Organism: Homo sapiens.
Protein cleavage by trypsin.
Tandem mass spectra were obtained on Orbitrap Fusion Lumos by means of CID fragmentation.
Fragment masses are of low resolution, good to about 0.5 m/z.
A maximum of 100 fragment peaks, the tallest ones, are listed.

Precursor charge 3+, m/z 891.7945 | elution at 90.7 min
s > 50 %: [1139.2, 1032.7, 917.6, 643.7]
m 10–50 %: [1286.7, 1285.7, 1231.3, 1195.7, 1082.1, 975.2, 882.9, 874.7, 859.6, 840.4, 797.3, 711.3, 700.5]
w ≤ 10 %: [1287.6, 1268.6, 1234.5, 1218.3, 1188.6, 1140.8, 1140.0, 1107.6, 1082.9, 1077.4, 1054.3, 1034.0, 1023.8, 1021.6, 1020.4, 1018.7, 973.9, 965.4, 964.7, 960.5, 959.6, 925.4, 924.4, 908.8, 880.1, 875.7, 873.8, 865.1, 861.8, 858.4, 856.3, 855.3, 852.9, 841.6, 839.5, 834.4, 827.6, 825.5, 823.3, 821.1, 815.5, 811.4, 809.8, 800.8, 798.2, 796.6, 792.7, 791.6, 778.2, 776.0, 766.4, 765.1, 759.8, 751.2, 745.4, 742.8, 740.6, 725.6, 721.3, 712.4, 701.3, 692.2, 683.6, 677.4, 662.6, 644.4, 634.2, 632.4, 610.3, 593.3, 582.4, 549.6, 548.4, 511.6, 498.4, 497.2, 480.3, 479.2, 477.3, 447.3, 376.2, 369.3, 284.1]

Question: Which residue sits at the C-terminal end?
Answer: Residue: arginine (R).

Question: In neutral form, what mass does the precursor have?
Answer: It is 2672.362 Da, since (m/z − 1.00728) × 3 gives that value.

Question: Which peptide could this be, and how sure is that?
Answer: VIAINVDDPDAANYNDINDVK(tmt)R, very strong, 99%

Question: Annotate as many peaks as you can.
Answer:
284.1,b3
610.3,b6
811.4,y12^2
821.1,y20^3
840.4,b8
841.6,b8+i
917.6,y14^2
975.2,y15^2
1032.7,y16^2
1082.1,y17^2
1139.2,y18^2
1195.7,y19^2
1231.3,y20^2